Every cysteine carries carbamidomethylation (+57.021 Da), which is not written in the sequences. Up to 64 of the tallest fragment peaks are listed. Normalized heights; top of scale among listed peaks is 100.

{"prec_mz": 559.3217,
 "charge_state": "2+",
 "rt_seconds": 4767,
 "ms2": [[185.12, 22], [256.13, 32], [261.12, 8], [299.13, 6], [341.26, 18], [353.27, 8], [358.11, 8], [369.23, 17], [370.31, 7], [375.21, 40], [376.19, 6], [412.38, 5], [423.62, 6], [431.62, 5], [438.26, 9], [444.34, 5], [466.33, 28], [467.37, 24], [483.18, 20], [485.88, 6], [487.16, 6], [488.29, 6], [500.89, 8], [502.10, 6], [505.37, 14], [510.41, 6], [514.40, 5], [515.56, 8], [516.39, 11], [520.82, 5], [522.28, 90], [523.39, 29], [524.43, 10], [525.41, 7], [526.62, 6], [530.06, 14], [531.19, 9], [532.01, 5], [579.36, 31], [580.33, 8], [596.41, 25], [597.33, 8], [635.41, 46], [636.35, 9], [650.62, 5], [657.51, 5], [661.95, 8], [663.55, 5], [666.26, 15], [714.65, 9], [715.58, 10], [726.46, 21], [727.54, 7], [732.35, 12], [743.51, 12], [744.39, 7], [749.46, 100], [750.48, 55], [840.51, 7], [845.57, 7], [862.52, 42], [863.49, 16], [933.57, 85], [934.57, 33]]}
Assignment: ALALNLFNNK - very strong, 99%
Modified residues: none | Elemental formula: C51H84N14O14 | Monoisotopic mass: 1116.6291 Da | Explained intensity: 75% | Protein match: ATP-dependent serine proteinase, heat shock protein (clpB, Q601C4) | Position in protein: 454-463 | Measured neutral mass: 1116.629 Da | Order not shown by the fragments: A1-L2, N9-K10
Peak labels: 185.12 is b2, 256.13 is b3, 261.12 is y2, 341.26 is a4, 358.11 is y3-NH3, 369.23 is b4, 375.21 is y3, 376.19 is y3 isotope, 466.33 is b5-NH3, 483.18 is b5, 522.28 is y4, 523.39 is y4 isotope, 579.36 is b6-NH3, 580.33 is b6-NH3 isotope, 596.41 is b6, 597.33 is b6 isotope, 635.41 is y5, 636.35 is y5 isotope, 726.46 is b7-NH3, 727.54 is b7-NH3 isotope, 732.35 is y6-NH3, 743.51 is b7, 744.39 is b7 isotope, 749.46 is y6, 750.48 is y6 isotope, 840.51 is b8-NH3, 862.52 is y7, 863.49 is y7 isotope, 933.57 is y8, 934.57 is y8 isotope

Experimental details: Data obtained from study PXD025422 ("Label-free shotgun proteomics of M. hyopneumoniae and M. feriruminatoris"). The study covers Mesomycoplasma hyopneumoniae 232 and Mycoplasma feriruminatoris. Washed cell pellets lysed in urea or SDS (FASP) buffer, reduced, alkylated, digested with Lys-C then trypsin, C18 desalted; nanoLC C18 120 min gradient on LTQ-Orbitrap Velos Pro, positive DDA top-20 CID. Sample conditions: strain: 232; material: cells; medium: Hayflick medium without glucose with 0.5% sodium pyruvate; time: 48 h growth. Peptides were generated by digestion with trypsin. Acquisition details: instrument LTQ Orbitrap Velos, fragmentation CID. Expect fragment mass errors of up to 0.5 m/z.